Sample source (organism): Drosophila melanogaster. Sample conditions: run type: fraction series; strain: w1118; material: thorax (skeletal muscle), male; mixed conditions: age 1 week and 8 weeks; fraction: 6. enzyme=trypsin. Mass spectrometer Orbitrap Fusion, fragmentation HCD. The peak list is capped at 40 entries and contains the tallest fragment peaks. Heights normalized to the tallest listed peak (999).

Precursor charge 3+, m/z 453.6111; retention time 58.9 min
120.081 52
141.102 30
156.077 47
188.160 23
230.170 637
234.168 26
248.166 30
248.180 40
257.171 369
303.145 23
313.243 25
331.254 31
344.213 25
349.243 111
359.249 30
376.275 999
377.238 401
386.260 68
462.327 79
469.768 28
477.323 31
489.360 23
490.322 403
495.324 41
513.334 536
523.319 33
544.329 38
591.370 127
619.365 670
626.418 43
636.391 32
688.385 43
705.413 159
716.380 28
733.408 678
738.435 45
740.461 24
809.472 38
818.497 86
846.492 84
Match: (tmt)-FELNIHK(tmt) 95%
Modifications: a TMT 6/10/11-plex tag on the N-terminus and a TMT 6/10/11-plex tag on K7
Precursor mass error: -0.7 ppm
Bond coverage: 5 of 6
Organism: Drosophila melanogaster
Measured neutral mass: 1357.811 Da
Order not shown by the fragments: E2-L3
Ions assigned: 120.081 imm F | 230.170 intact tag | 257.171 y2++ | 349.243 a1 | 359.249 y1-NH3 | 376.275 y1 | 377.238 b1 | 495.324 y2-H2O | 513.334 y2 | 591.370 a3 | 619.365 b3 | 626.418 y3 | 705.413 a4 | 716.380 b4-NH3 | 733.408 b4 | 740.461 y4 | 818.497 a5 | 846.492 b5